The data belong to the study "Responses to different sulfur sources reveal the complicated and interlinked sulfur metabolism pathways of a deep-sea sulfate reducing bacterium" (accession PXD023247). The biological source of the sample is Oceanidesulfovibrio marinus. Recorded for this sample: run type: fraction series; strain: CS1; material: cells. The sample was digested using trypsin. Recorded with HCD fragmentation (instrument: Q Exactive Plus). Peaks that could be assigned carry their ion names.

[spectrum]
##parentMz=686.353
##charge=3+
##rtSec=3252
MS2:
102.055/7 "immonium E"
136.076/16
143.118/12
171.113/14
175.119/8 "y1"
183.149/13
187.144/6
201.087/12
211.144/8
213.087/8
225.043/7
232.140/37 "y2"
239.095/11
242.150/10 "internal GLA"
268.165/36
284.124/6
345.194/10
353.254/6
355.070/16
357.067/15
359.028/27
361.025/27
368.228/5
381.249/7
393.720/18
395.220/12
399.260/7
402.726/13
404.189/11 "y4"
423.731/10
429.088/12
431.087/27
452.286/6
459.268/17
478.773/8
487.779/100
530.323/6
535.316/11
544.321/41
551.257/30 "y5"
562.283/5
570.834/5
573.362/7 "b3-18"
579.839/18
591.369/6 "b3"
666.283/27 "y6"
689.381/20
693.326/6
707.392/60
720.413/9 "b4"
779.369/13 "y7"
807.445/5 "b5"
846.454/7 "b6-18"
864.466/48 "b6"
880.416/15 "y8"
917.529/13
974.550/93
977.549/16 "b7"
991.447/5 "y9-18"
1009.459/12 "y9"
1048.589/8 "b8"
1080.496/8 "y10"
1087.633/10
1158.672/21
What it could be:
  [TMT6plex]-LFTESGLAETLDFGDGR [99%]
PTMs: a TMT 6/10/11-plex tag on the N-terminus | Molecular formula: C88[13C]4H142N21[15N]O31 | Calculated monoisotopic mass: 2056.0316 Da | Explained intensity: 27% | Cleavages seen: 13 of 16 | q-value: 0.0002 | Protein: Ferric uptake regulation protein (DQK91_17445, A0A6P1ZFY4) | Order taken from the database: L1-T3, G14-D15